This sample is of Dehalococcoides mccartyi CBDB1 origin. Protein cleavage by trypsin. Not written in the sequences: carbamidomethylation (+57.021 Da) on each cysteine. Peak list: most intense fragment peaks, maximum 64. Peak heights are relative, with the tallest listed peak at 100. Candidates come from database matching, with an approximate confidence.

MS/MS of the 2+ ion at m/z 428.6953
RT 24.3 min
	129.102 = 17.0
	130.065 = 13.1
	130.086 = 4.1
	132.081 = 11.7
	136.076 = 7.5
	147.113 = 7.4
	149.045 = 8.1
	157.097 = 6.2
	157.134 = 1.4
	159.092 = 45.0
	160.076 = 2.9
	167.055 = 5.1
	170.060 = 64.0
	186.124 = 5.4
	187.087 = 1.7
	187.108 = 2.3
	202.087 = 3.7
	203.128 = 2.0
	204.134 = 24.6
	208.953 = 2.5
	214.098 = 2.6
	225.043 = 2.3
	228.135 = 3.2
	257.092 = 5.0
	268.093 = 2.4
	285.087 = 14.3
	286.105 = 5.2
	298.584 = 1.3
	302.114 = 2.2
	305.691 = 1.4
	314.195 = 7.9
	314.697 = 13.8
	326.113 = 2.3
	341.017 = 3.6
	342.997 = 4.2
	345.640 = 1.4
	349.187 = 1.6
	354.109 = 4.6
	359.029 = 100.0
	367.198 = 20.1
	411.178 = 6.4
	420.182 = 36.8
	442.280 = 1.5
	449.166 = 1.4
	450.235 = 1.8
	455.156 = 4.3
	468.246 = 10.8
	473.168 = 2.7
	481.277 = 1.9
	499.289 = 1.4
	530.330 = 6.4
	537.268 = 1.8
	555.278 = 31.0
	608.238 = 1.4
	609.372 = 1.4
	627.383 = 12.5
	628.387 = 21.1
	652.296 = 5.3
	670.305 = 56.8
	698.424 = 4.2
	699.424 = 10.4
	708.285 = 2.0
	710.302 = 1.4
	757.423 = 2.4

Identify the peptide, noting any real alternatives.
WDSTYGK (confidence 99%)

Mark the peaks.
147.113 y1 | 204.134 y2 | 367.198 y3 | 468.246 y4 | 555.278 y5 | 670.305 y6 | 302.114 b2 | 129.102 y1-H2O | 130.086 y1-NH3 | 186.124 y2-H2O | 187.108 y2-NH3 | 349.187 y3-H2O | 450.235 y4-H2O | 537.268 y5-H2O | 652.296 y6-H2O | 420.182 p-NH3++ | 136.076 immonium Y | 159.092 immonium W

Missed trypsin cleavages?
None were missed.

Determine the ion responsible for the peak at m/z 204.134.
It is y2 at m/z 204.134: the last 2 residues (GK), charge 1+.

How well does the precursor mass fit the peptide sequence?
From the calculated m/z, 428.6954, an error of -0.3 ppm follows.